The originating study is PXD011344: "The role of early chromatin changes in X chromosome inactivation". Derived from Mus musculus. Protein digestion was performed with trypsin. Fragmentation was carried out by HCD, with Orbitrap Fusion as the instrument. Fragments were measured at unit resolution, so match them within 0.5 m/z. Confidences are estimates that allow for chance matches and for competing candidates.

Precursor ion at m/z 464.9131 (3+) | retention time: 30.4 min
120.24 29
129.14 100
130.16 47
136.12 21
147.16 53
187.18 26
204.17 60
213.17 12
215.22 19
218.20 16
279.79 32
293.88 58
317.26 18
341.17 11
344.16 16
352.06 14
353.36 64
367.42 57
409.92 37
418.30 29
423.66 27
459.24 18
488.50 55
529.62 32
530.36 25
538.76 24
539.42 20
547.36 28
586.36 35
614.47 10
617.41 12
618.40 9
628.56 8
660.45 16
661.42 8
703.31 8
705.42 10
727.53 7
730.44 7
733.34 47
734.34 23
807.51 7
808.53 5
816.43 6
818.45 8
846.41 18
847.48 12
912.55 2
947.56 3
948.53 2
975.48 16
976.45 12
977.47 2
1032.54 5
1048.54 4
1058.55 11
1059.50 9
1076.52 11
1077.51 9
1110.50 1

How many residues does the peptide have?
It contains 11 residues.

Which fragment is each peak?
120.24 Imm-F, 129.14 y1-H2O, 136.12 Imm-Y, 147.16 y1, 187.18 y2-NH3, 204.17 y2, 293.88 b4^2+, 317.26 y3, 367.42 b5^2+, 418.30 y4, 423.66 b6^2+, 459.24 parent-H2O^3+, 488.50 b7^2+, 538.76 b8^2+, 547.36 y5, 586.36 b4, 628.56 y10^2+, 660.45 y6, 661.42 y6 iso1, 733.34 b5, 734.34 b5 iso1, 807.51 y7, 846.41 b6, 847.48 b6 iso1, 975.48 b7, 976.45 b7 iso1, 1048.54 a8, 1058.55 b8-H2O, 1076.52 b8, 1077.51 b8 iso1

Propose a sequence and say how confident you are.
HRYEFLETLGK (confident)

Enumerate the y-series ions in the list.
y1, y2, y3, y4, y5, y6, y7 and y10.